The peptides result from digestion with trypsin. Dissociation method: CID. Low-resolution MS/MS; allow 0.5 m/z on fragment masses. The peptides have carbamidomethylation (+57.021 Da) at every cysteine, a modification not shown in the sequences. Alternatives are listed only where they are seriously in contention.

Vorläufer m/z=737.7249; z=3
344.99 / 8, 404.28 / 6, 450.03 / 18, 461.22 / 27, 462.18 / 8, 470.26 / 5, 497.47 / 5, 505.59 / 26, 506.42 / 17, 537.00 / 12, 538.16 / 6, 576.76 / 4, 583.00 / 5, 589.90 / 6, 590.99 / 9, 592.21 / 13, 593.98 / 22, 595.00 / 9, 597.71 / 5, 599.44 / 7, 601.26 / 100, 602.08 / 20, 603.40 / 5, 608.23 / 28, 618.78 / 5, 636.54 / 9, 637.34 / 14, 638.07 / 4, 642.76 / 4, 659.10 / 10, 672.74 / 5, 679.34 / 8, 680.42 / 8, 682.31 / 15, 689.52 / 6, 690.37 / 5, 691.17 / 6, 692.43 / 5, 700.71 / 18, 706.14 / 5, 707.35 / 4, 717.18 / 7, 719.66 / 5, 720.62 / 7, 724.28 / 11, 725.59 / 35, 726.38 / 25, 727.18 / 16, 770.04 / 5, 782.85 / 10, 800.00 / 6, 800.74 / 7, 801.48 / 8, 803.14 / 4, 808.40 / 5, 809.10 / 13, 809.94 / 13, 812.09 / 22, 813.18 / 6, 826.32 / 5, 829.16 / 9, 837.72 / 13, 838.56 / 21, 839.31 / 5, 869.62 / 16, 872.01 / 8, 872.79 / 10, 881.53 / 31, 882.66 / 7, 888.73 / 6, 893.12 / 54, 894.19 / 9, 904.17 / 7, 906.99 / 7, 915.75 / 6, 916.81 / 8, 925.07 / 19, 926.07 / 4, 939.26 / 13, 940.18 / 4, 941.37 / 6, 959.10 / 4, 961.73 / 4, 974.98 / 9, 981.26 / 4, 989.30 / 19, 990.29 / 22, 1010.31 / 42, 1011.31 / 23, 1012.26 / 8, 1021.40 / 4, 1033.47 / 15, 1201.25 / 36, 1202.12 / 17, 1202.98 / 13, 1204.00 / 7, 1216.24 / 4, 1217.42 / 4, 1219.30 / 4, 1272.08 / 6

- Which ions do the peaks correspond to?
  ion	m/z
y3-H2O	344.99
y4	450.03
b10++	505.59
y5	537.00
y5 isotope	538.16
y6	593.98
y6 isotope	595.00
y11++	601.26
b12++	618.78
y12++	636.54
b15++ or b8-NH3	809.10
y8	812.09
y8 isotope	813.18
b8	826.32
b16++	837.72
b17++	881.53
b18++	925.07
b9	939.26
b9 isotope	940.18
y9	974.98
b19++	989.30
b10	1010.31
b10 isotope	1011.31
y11	1201.25
y11 isotope	1202.12

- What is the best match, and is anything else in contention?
  KGELALLTIAPEYAFGSSESK
Confidence in the match: confident
Other contenders: none